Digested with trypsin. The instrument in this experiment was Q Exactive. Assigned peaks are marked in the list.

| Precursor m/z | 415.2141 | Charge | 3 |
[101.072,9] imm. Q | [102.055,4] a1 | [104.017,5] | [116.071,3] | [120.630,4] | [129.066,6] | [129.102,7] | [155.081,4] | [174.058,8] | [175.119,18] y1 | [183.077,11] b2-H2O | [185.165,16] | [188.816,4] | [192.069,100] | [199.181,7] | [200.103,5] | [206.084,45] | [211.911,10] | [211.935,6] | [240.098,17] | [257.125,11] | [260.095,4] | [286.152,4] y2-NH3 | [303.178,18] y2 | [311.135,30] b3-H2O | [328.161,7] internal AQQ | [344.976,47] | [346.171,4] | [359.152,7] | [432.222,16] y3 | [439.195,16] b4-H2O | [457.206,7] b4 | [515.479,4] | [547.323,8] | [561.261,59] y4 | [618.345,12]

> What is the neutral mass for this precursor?
Mass (neutral) 1242.620 Da, computed as (m/z − 1.00728) × 3.

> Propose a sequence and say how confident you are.
1. EAQQLIEEQR (almost certain, 99%)

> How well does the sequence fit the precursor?
theoretical_mz=415.2141; error=0.0 ppm.

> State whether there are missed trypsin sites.
Missed cleavages: none.